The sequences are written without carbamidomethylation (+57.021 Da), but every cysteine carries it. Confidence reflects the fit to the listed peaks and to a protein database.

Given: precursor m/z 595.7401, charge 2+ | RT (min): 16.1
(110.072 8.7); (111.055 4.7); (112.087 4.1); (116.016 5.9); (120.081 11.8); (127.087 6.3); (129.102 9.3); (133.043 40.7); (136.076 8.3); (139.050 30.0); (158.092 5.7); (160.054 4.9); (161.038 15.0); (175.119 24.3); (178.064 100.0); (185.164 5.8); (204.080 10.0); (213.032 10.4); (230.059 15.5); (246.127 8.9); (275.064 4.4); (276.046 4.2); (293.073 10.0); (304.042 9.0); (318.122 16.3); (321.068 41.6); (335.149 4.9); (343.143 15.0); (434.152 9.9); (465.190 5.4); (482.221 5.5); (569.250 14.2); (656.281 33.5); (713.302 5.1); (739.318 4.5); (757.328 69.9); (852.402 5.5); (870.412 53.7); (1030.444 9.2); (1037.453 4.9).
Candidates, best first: {"CCLTSSFCR": "very strong, 99%"}
Chemical formula: C46H75N15O16S3
Theoretical neutral mass: 1189.4678 Da
Mass error: -1.8 ppm
Matched intensity: 56%
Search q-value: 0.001
Protein match: NACHT, LRR and PYD domains-containing protein 3 (Nlrp3, Q8R4B8)
Position in protein: 720-728
Measured neutral mass: 1189.466 Da
Stretches of unproven order: none
Annotated peaks: y1 175.119 | y2 335.149 | y3 482.221 | y4 569.250 | y5 656.281 | y6 757.328 | y7 870.412 | y8 1030.444 | b2 321.068 | b3 434.152 | y1-NH3 158.092 | y2-NH3 318.122 | y3-NH3 465.190 | y6-H2O 739.318 | y7-H2O 852.402 | a1 133.043 | a2 293.073 | imm(R-NH3) 112.087 | imm(F) 120.081

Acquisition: Biological source: Mus musculus. The proteins underwent trypsin digestion. Instrument used: Q Exactive HF. Fragmentation used: HCD.